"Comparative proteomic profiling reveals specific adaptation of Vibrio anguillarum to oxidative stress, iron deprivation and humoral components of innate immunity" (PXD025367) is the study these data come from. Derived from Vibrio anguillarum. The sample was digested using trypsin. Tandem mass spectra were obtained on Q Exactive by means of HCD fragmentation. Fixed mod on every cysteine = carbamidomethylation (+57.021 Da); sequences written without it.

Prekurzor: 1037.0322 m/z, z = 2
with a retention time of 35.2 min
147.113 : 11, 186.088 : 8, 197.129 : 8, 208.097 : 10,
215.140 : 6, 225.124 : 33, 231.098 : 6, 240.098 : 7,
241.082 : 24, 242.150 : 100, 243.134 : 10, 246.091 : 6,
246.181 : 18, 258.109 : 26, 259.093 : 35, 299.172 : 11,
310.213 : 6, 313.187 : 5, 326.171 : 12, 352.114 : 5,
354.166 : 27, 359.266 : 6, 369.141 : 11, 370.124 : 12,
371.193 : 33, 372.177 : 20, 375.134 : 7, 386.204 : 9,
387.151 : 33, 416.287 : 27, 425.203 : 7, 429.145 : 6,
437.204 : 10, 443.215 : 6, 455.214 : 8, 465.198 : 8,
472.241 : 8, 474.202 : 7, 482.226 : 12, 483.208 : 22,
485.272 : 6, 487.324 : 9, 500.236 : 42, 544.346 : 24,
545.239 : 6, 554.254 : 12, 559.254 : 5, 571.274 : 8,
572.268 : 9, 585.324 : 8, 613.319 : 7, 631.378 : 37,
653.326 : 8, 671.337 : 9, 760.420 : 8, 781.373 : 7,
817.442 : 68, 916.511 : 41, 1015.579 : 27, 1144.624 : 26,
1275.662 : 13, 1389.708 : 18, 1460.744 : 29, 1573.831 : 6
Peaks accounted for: 147.113 is y1, 246.181 is y2, 359.266 is y3, 416.287 is y4, 487.324 is y5, 544.346 is y6, 631.378 is y7, 760.420 is y8, 817.442 is y9, 916.511 is y10, 1015.579 is y11, 1144.624 is y12, 1275.662 is y13, 1389.708 is y14, 1460.744 is y15, 1573.831 is y16, 242.150 is b2, 371.193 is b3, 500.236 is b4, 613.319 is b5, 225.124 is b2-17, 354.166 is b3-17, 482.226 is b4-18, 483.208 is b4-17, 781.373 is b7-17, 472.241 is a4, 585.324 is a5, 186.088 is AN internal, 215.140 is EI-28 internal, 231.098 is EE-28 internal, 240.098 is QE-18 internal, 241.082 is EE-18 internal, 243.134 is EI internal, 246.091 is NM internal, 258.109 is QE internal, 259.093 is EE internal, 299.172 is IAN internal, 369.141 is QEE-18 internal, 372.177 is EEI internal, 375.134 is NME internal, 387.151 is QEE internal, 443.215 is EEIA internal, 474.202 is NMEV internal
Top candidate: LQEEIANMEVVGESGAGLVK
Confidence in the match: secure
Error: +1.9 ppm
Matched intensity: 84%
From protein: Nucleoid-associated protein DYL72_13040 (DYL72_13040, A0A191W2U4)
Protein's organism: Vibrio anguillarum